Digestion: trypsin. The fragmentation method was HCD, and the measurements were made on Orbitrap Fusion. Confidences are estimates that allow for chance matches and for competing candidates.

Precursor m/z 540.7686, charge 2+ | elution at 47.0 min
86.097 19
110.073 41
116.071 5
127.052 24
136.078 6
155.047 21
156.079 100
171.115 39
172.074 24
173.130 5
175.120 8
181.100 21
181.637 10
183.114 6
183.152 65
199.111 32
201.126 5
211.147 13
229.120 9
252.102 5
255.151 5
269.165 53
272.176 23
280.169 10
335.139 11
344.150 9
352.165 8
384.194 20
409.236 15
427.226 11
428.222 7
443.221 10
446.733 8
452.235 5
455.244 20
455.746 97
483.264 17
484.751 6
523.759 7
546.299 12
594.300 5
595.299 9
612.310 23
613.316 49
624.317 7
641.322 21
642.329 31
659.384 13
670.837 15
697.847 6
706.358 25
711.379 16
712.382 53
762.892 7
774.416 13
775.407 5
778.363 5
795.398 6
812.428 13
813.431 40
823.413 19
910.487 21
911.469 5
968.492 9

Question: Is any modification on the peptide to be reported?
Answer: Nope.

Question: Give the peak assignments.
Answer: y1 = 156.08, y2 = 269.17, y3 = 384.19, y4 = 483.26, y5 = 612.31, y6 = 711.38, y7 = 812.43, y8++ = 455.24, b2 = 172.07, y5-H2O = 594.30, b2-NH3 = 155.05, b3-NH3 = 252.10, b4-H2O = 352.17, EVD internal = 344.15, PTVE internal = 427.23, VEVD internal = 443.22, PTVEVD internal = 641.32, Imm-L/I = 86.10, Imm-H = 110.07

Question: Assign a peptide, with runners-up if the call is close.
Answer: GNPTVEVDIH
Certainty: 0.99